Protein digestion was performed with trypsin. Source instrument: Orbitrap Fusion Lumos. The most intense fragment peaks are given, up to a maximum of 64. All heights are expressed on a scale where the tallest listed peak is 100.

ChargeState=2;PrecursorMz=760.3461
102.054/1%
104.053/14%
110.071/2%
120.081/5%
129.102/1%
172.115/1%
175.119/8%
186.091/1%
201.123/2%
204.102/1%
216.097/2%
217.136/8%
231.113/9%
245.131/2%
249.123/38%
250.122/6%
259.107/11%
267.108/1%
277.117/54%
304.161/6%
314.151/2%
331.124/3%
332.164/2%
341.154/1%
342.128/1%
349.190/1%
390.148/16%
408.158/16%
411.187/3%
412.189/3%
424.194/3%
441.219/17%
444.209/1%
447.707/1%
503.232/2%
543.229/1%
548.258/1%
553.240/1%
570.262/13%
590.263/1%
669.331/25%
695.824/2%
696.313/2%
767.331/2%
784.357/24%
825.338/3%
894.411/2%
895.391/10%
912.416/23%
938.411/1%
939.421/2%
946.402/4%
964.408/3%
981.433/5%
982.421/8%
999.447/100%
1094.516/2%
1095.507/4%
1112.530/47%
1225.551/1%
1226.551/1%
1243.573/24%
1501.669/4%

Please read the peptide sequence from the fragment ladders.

The precursor ion (m/z 760.3461, charge 2+) has a neutral mass of 1518.678 Da.

y-ion ladder, read starting at the C-terminus, from H2O plus a proton (19.018):
y1 175.119: +156.101 = R
y2 304.161: +129.042 = E
y3 441.219: +137.058 = H
y4 570.262: +129.043 = E
y5 669.331: +99.069 = V
y6 784.357: +115.026 = D
y7 912.416: +128.059 = Q
y8 999.447: +87.031 = S
y9 1112.530: +113.083 = L/I
y10 1243.573: +131.043 = M
Step from the last y ion to MH+: 276.11 = a gap (could be E + F, in either order)

We read the b series from the N-terminus, starting from a proton (1.007):
b2 277.117: +276.110 = a gap (could be E + F, in either order)
b3 408.158: +131.041 = M

That gives <gap 276.110>MLSQDVEHER; these steps do not settle the rest. I and L are not distinguished.

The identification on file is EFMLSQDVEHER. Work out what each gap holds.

276.110: EF, 276.111 by calculation
Whole peptide: calculated 1518.677 Da, measured 1518.678.

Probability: 99%
Fragment ions:
m/z 102.054: a1
m/z 104.053: imm. M
m/z 110.071: imm. H
m/z 120.081: imm. F
m/z 175.119: y1
m/z 201.123: int LS
m/z 216.097: int SQ
m/z 217.136: int ML-CO
m/z 245.131: int ML
m/z 249.123: a2
m/z 259.107: b2-H2O
m/z 267.108: int EH
m/z 277.117: b2
m/z 304.161: y2
m/z 314.151: int MLS-H2O
m/z 331.124: int SQD
m/z 332.164: int MLS
m/z 390.148: b3-H2O
m/z 408.158: b3
m/z 424.194: y3-NH3
m/z 441.219: y3
m/z 444.209: int LSQD
m/z 447.707: y7-H2O²⁺
m/z 503.232: b4-H2O
m/z 548.258: y9-NH3²⁺
m/z 553.240: y4-NH3
m/z 570.262: y4
m/z 590.263: b5-H2O
m/z 669.331: y5
m/z 695.824: y11²⁺
m/z 767.331: y6-NH3
m/z 784.357: y6
m/z 894.411: y7-H2O
m/z 895.391: y7-NH3
m/z 912.416: y7
m/z 981.433: y8-H2O
m/z 982.421: y8-NH3
m/z 999.447: y8
m/z 1094.516: y9-H2O
m/z 1095.507: y9-NH3
m/z 1112.530: y9
m/z 1225.551: y10-H2O
m/z 1226.551: y10-NH3
m/z 1243.573: y10